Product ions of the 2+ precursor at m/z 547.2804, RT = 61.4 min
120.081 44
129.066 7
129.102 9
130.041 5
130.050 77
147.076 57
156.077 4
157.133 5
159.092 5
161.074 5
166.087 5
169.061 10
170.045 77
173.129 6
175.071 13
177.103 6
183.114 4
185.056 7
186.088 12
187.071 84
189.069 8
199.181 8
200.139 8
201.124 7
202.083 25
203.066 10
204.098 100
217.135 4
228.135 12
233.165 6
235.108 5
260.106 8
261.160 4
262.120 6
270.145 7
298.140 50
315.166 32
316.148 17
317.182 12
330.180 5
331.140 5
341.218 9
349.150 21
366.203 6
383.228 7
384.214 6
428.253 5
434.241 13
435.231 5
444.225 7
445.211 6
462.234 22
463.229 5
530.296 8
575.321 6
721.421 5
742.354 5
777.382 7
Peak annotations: 147.076 is y1+ +Q | 204.098 is y2+ +G | 317.182 is y3+ +I | 203.066 is b2+ +DS | 316.148 is b3+ +I | 777.382 is b7+ | 129.066 is y1-H2O+ | 130.050 is y1-NH3+ | 186.088 is y2-H2O+ | 187.071 is y2-NH3+ | 185.056 is b2-H2O+ | 298.140 is b3-H2O+ | 445.211 is b4-H2O+ | 175.071 is a2+ | 173.129 is internal-SI-CO | 183.114 is internal-SI-H2O | 200.139 is internal-NL-CO | 201.124 is internal-SI | 202.083 is internal-SN | 228.135 is internal-NL | 233.165 is internal-IF-CO | 235.108 is internal-FS | 261.160 is internal-IF | 315.166 is internal-SNL | 331.140 is internal-FSN-H2O | 341.218 is internal-NLI | 349.150 is internal-FSN | 428.253 is internal-SNLI | 462.234 is internal-IFSN | 120.081 is imm. F
Plausible peptides: {"DSIFSNLIGQ": "confident, 99%"}
Mods: none
Elemental formula: C48H76N12O17
Intensity explained: 73%
Backbone bonds with an ion: 5 of 9
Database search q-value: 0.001
From protein: Trifunctional enzyme subunit alpha, mitochondrial (Hadha, Q8BMS1)
Location: 423-432
Organism: Mus musculus
Precursor neutral mass: 1092.546 Da
Peptide ends: one end was not made by the enzyme
Order not fixed by the main ion series: D1-S2, F4-L7

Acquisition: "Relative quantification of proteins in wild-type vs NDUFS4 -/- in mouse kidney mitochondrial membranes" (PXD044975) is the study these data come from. Sample: Mus musculus. Digest: trypsin. Instrument: Q Exactive HF, HCD.